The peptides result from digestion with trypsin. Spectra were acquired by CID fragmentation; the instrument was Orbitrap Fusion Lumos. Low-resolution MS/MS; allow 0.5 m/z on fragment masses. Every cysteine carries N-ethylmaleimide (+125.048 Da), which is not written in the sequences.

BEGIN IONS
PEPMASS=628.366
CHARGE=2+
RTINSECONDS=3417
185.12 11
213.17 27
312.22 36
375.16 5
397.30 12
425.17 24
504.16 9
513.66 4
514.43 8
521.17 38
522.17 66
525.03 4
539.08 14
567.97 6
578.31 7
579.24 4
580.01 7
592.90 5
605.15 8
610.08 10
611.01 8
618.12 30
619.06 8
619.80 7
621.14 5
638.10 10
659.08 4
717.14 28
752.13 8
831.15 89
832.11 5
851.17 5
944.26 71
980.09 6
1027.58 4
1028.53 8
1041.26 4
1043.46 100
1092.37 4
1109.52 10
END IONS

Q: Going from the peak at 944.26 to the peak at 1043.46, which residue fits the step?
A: The gap is 99.20, which matches valine (V), residue mass 99.07.

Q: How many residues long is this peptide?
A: A total of 11 residues.

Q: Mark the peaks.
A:
a2	185.12
b2	213.17
b3	312.22
y3	375.16
a4	397.30
b4	425.17
y4	504.16
b5-H2O	521.17
y9^2	522.17
b5	539.08
y5	618.12
y5 isotope	619.06
b6-NH3	621.14
b6	638.10
y6	717.14
b7	752.13
y7	831.15
y7 isotope	832.11
y8	944.26
y9	1043.46
b10-NH3	1092.37
b10	1109.52

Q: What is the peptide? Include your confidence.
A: LVVLNVNEVEK
Assignment confidence: 0.99

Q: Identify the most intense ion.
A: m/z 1043.46 is due to y9, that is, the last 9 residues (VLNVNEVEK), charge 1+.

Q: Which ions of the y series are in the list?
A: y3, y4, y5, y6, y7, y8 and y9.

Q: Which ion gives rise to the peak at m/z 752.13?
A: m/z 752.13 is due to b7, that is, the first 7 residues (LVVLNVN), charge 1+.